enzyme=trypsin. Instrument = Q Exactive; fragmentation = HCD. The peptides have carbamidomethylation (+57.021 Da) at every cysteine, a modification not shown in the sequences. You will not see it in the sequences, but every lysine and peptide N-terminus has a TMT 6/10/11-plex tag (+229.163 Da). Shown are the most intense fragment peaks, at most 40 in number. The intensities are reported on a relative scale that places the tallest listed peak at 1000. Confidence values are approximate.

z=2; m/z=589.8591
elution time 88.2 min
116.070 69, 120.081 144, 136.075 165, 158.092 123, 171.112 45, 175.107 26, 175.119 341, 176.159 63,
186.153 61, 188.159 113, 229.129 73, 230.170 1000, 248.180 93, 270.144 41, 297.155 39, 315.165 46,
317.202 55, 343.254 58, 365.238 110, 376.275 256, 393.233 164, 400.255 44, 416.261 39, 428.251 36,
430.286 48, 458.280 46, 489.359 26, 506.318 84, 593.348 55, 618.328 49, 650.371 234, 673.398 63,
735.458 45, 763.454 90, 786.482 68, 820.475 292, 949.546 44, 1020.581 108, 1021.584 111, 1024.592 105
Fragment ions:
y1: 175.119
y4: 416.261
y7: 673.398
y8: 786.482
b1: 393.233
b2: 506.318
b3: 593.348
b4: 650.371
b5: 763.454
b6: 820.475
y1-NH3: 158.092
y2-NH3: 229.129
a1: 365.238
a5: 735.458
int(GL): 171.112
int(SGLG): 315.165
immonium Y: 136.075
cleaved tag: 230.170
Best match: YLSGLGIAR
Probability: 99%
Alternatives: n/a
Calculated mass: 1177.7022 Da
Matched intensity: 65%
Bonds covered: 7 of 8
Precursor neutral mass: 1177.704 Da